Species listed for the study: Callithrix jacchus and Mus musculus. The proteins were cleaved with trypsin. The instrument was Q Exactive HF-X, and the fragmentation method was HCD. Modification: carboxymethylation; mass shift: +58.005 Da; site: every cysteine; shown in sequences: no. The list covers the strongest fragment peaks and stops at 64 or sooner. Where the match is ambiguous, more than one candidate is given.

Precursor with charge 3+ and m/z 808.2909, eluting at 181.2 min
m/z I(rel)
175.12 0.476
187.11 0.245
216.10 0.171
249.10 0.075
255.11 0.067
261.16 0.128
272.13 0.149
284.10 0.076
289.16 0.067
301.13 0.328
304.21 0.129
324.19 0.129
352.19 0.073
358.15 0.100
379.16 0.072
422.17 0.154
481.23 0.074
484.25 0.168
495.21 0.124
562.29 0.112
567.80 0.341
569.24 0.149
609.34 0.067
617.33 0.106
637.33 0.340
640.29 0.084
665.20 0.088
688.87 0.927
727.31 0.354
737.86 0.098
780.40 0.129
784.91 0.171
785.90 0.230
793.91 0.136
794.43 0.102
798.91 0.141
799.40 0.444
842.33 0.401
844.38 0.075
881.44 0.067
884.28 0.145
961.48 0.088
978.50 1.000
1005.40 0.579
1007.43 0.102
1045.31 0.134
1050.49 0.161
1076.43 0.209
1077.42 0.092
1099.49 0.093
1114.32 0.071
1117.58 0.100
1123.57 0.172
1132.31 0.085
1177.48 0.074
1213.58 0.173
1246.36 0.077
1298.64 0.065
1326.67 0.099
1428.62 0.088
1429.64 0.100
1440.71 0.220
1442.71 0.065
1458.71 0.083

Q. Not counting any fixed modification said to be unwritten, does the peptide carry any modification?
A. No reportable modification.

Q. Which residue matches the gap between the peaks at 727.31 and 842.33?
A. Here the gap is 115.02, a match for aspartate (D) with its residue mass of 115.03.

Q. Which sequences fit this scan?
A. YHGYSCDCSNTAYDGTFCNK - 99%

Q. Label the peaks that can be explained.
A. 261.16 y2; 301.13 b2; 358.15 b3; 422.17 y3; 569.24 y4; 665.20 b11-H2O 2+; 727.31 y6; 842.33 y7; 884.28 b7; 1005.40 y8; 1045.31 b8; 1076.43 y9; 1114.32 b9-H2O; 1177.48 y10; 1246.36 b10

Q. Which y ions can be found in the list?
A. y2, y3, y4, y6, y7, y8, y9 and y10.